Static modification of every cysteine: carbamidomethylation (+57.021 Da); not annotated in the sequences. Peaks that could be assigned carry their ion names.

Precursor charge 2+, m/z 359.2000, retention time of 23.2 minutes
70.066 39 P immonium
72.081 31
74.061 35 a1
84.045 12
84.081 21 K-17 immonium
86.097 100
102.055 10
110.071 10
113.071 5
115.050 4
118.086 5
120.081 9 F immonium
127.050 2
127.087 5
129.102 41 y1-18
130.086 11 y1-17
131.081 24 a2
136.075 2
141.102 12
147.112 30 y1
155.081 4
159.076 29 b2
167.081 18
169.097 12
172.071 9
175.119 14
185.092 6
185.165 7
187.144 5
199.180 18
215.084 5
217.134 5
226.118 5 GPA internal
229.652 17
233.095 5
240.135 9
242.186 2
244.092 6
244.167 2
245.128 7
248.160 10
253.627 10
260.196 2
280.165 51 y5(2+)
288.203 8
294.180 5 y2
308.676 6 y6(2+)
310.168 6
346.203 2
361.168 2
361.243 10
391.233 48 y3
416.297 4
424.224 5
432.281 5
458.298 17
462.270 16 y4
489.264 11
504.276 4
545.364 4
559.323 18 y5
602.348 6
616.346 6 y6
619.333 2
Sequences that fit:
1. TGPAPFK (prob. 0.99)
Formula: C34H52N8O9 | Theoretical neutral mass: 716.3857 Da

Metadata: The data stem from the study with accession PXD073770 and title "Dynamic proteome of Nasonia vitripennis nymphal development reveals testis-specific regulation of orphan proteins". Origin (species): Nasonia vitripennis. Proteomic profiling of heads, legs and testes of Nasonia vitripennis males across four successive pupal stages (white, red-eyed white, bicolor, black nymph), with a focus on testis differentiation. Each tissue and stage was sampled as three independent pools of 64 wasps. The proteins had been digested by trypsin. Recorded on Q Exactive HF.